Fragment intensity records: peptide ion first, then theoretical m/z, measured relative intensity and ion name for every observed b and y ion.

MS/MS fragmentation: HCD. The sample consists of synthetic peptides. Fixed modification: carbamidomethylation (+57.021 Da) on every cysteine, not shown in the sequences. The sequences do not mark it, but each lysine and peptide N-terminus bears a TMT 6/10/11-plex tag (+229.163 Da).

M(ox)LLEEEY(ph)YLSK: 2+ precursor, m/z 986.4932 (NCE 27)
376.276 / 0.98 [y1]
377.206 / 0.80 [b1]
463.308 / 1.00 [y2]
490.290 / 0.70 [b2]
576.392 / 0.32 [y3]
603.374 / 0.87 [b3]
732.416 / 0.67 [b4]
739.455 / 0.38 [y4]
861.459 / 0.36 [b5]
982.485 / 0.43 [y5]
990.502 / 0.33 [b6]
1111.527 / 0.24 [y6]
1233.531 / 0.20 [b7]
1240.570 / 0.17 [y7]
1369.613 / 0.34 [y8]
1396.594 / 0.11 [b8]
1482.697 / 0.39 [y9]
1509.679 / 0.20 [b9]
1595.781 / 0.44 [y10]

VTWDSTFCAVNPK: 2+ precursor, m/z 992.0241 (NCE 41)
329.239 / 0.50 [b1]
376.276 / 0.37 [y1]
430.286 / 0.34 [b2]
473.328 / 1.00 [y2]
587.371 / 0.17 [y3]
616.366 / 0.10 [b3]
686.440 / 0.05 [y4]
731.393 / 0.52 [b4]
757.477 / 0.03 [y5]
818.425 / 0.16 [b5]
917.508 / 0.03 [y6]
919.472 / 0.18 [b6]
1066.541 / 0.09 [b7]
1226.571 / 0.11 [b8]
1297.608 / 0.05 [b9]
1396.677 / 0.02 [b10]

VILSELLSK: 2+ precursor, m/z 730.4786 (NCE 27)
329.239 / 1.00 [b1]
376.276 / 0.39 [y1]
442.323 / 0.72 [b2]
463.308 / 0.74 [y2]
555.407 / 0.64 [b3]
566.363 / 0.02 [y8^2]
576.392 / 0.48 [y3]
642.439 / 0.22 [b4]
689.476 / 0.35 [y4]
771.481 / 0.30 [b5]
818.518 / 0.13 [y5]
884.565 / 0.24 [b6]
905.551 / 0.34 [y6]
997.649 / 0.27 [b7]
1018.635 / 0.30 [y7]
1084.682 / 0.12 [b8]
1131.719 / 0.41 [y8]

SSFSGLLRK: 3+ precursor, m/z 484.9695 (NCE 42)
266.692 / 0.04 [y2^2]
317.202 / 0.27 [b1]
323.234 / 0.05 [y3^2]
376.276 / 1.00 [y1]
379.776 / 0.03 [y4^2]
404.234 / 0.55 [b2]
408.287 / 0.06 [y5^2]
451.803 / 0.07 [y6^2]
525.337 / 0.13 [y7^2]
532.377 / 0.03 [y2]
539.316 / 0.10 [b8^2]
551.303 / 0.31 [b3]
568.853 / 0.16 [y8^2]
638.335 / 0.27 [b4]
645.461 / 0.02 [y3]
695.356 / 0.94 [b5]
808.440 / 0.27 [b6]
815.566 / 0.03 [y5]
902.598 / 0.05 [y6]
921.524 / 0.08 [b7]
1136.699 / 0.03 [y8]

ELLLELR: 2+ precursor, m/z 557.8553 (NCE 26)
175.119 / 0.18 [y1]
288.203 / 1.00 [y2]
359.213 / 0.06 [b1]
472.297 / 0.03 [b2]
530.330 / 0.02 [y4]
585.381 / 0.07 [b3]
643.414 / 0.03 [y5]
698.465 / 0.12 [b4]
756.498 / 0.07 [y6]
827.508 / 0.93 [b5]
940.592 / 0.10 [b6]

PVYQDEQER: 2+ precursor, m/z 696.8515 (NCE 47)
175.119 / 1.00 [y1]
304.162 / 0.12 [y2]
327.223 / 0.07 [b1]
426.291 / 0.77 [b2]
432.220 / 0.35 [y3]
561.263 / 0.65 [y4]
589.355 / 0.31 [b3]
676.290 / 0.09 [y5]
717.413 / 0.10 [b4]
804.348 / 0.05 [y6]
832.440 / 0.31 [b5]
961.483 / 0.07 [b6]
967.412 / 0.07 [y7]
1066.480 / 0.05 [y8]

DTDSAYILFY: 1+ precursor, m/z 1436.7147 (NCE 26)
345.197 / 0.07 [b1]
446.245 / 0.02 [b2]
561.272 / 0.35 [b3]
648.304 / 0.11 [b4]
719.341 / 0.35 [b5]
882.404 / 0.78 [b6]
995.488 / 1.00 [b7]
1108.572 / 0.75 [b8]
1255.641 / 0.21 [b9]

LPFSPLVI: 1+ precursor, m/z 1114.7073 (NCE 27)
231.170 / 0.03 [y2]
343.254 / 0.76 [b1]
440.307 / 0.05 [b2]
441.307 / 0.33 [y4]
528.339 / 0.11 [y5]
587.375 / 0.24 [b3]
674.407 / 1.00 [b4]
675.408 / 0.01 [y6]
771.460 / 0.01 [b5]
772.460 / 0.77 [y7]
884.544 / 0.33 [b6]
983.613 / 0.53 [b7]

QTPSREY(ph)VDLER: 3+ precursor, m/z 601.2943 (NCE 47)
175.119 / 1.00 [y1]
304.162 / 0.13 [y2]
358.229 / 0.40 [b1]
417.246 / 0.53 [y3]
459.276 / 0.37 [b2]
464.756 / 0.08 [b6^2]
532.273 / 0.14 [y4]
586.271 / 0.11 [b7^2]
631.341 / 0.10 [y5]
635.805 / 0.04 [b8^2]
643.361 / 0.08 [b4]
672.303 / 0.03 [y10^2]
693.319 / 0.21 [b9^2]
874.371 / 0.04 [y6]
1003.413 / 0.04 [y7]

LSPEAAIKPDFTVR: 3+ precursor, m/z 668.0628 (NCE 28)
175.119 / 0.18 [y1]
343.254 / 0.18 [b1]
430.286 / 0.15 [b2]
522.303 / 0.59 [y4]
546.324 / 0.07 [y7^2]
602.866 / 0.06 [y8^2]
634.903 / 0.76 [b8^2]
638.385 / 0.05 [y9^2]
656.382 / 0.15 [b4]
673.903 / 0.24 [y10^2]
727.419 / 0.04 [b5]
734.383 / 0.17 [y6]
740.942 / 1.00 [b10^2]
786.951 / 0.19 [y12^2]
798.456 / 0.08 [b6]
814.477 / 0.04 [b11^2]
830.467 / 0.25 [y13^2]
865.000 / 0.09 [b12^2]
911.540 / 0.04 [b7]
914.535 / 0.20 [b13^2]

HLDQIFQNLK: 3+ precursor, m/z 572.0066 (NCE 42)
184.118 / 0.02 [b1^2]
240.660 / 0.03 [b2^2]
298.174 / 0.53 [b3^2]
362.203 / 0.79 [b4^2]
366.234 / 0.02 [y4^2]
367.229 / 0.51 [b1]
376.276 / 0.86 [y1]
418.745 / 0.06 [b5^2]
480.313 / 0.19 [b2]
489.360 / 0.39 [y2]
595.340 / 1.00 [b3]
603.403 / 0.47 [y3]
723.399 / 0.90 [b4]
731.461 / 0.19 [y4]
836.483 / 0.17 [b5]
878.530 / 0.10 [y5]
983.551 / 0.04 [b6]

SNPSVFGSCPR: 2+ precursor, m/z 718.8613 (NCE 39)
175.119 / 0.20 [y1]
272.172 / 0.48 [y2]
317.202 / 0.74 [b1]
431.245 / 1.00 [b2]
432.202 / 0.09 [y3]
503.742 / 0.02 [y9^2]
519.234 / 0.05 [y4]
528.298 / 0.06 [b3]
576.256 / 0.19 [y5]
615.330 / 0.38 [b4]
714.398 / 0.50 [b5]
723.324 / 0.27 [y6]
822.393 / 0.12 [y7]
861.467 / 0.13 [b6]
909.425 / 0.12 [y8]
918.488 / 0.11 [b7]
1005.520 / 0.11 [b8]
1006.477 / 0.61 [y9]
1120.520 / 0.17 [y10]
1165.551 / 0.04 [b9]
1262.604 / 0.07 [b10]